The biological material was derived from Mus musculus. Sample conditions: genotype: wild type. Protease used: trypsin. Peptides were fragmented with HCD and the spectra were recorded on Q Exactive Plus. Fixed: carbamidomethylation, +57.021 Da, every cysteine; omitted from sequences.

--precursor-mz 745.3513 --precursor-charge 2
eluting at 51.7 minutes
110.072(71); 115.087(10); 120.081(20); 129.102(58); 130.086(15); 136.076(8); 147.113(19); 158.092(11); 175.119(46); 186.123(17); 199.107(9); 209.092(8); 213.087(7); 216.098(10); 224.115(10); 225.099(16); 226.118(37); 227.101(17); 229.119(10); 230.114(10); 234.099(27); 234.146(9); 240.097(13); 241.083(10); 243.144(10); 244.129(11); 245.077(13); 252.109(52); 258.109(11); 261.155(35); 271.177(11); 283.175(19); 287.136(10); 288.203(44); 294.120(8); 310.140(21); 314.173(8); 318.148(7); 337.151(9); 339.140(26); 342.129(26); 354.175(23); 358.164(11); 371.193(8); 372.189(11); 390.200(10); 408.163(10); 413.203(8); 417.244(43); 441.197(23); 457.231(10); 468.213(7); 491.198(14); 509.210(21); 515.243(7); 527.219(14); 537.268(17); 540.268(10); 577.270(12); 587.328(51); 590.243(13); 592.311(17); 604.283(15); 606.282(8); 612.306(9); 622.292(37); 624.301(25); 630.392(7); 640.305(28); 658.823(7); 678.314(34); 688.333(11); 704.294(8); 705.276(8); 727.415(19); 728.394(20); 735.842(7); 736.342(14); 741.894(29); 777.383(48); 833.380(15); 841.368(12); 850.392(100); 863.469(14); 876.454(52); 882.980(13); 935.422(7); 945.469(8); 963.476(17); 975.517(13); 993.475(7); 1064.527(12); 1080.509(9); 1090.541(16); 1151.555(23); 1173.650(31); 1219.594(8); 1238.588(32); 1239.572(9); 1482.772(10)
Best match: GGHSSTLPESFENK - very strong
PTMs: none
Monoisotopic mass: 1488.6845 Da
Precursor error: +2.4 ppm
Share of listed intensity explained: 42%
Protein match: Ankyrin repeat and sterile alpha motif domain-containing protein 1B (Anks1b, Q8BIZ1)
Location: 1194-1207
Organism: Mus musculus
Observed mass: 1488.688 Da
Residues whose order the peaks leave open: P8-E9
What each peak is: 110.07 -> immonium H | 120.08 -> immonium F | 129.10 -> y1-H2O | 130.09 -> y1-NH3 | 147.11 -> y1 | 224.12 -> a3 | 234.10 -> b3-H2O | 243.14 -> y2-H2O | 244.13 -> y2-NH3 | 252.11 -> b3 | 261.16 -> y2 | 339.14 -> b4 | 372.19 -> y3-H2O | 390.20 -> y3 | 408.16 -> b5-H2O | 468.21 -> b10-H2O++ | 509.21 -> b6-H2O | 527.22 -> b6 | 537.27 -> y4 | 590.24 -> internal PESFE | 606.28 -> y5-H2O | 612.31 -> a7 | 622.29 -> b7-H2O | 624.30 -> y5 | 640.31 -> b7 | 688.33 -> y12++ | 736.34 -> prec-H2O++ | 850.39 -> y7 | 935.42 -> b10-H2O | 945.47 -> y8-H2O | 963.48 -> y8 | 1064.53 -> y9 | 1151.56 -> y10 | 1238.59 -> y11